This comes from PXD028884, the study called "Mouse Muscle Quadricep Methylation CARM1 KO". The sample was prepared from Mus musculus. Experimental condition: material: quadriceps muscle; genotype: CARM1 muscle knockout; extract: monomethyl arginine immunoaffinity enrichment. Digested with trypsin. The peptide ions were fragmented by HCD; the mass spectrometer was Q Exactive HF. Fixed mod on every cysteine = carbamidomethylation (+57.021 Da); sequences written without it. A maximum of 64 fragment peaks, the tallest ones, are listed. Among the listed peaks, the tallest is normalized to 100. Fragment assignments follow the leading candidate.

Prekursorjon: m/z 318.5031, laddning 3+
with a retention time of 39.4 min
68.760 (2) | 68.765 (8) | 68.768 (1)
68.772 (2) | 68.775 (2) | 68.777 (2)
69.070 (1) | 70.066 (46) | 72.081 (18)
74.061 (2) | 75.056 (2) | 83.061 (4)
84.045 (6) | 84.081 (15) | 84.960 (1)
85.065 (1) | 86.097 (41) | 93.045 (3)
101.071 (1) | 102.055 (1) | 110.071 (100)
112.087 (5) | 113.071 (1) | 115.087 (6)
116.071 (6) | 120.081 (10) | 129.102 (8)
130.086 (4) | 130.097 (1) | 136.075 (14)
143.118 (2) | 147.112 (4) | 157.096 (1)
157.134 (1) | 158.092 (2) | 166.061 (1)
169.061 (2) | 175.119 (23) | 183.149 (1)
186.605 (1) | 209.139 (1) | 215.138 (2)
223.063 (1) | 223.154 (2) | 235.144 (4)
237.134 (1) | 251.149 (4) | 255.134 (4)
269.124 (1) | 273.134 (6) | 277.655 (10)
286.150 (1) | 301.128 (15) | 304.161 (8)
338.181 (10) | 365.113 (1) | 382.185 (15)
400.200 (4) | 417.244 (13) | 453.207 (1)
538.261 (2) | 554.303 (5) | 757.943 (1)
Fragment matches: {"imm(H)": 110.071, "imm(L/I)": 86.097, "y(1)": 175.119, "imm(V)": 72.081, "b(2)": 301.128, "b(3)-H2O": 382.185, "imm(Y)": 136.075, "y(3)": 417.244, "y(4)^2": 277.655, "y(2)": 304.161, "imm(E-H2O)": 84.045, "a(2)": 273.134, "y(4)": 554.303, "imm(R-NH3)": 112.087, "b(3)": 400.200, "HL internal": 251.149, "y(1)-NH3": 158.092, "HL-CO internal": 223.154, "VH internal": 237.134, "imm(E)": 102.055, "VH-CO internal": 209.139, "y(2)-H2O": 286.150}
Sequence: HYVHLER, probability 0.99
Modifications: none
Molecular formula: C43H64N14O11
Mass error: -0.4 ppm
Explained intensity: 63%
Cleavages seen: 5 of 6
From protein: Glycogen debranching enzyme (Agl, F8VPN4)
Position in protein: 1488-1494
Protein's organism: Mus musculus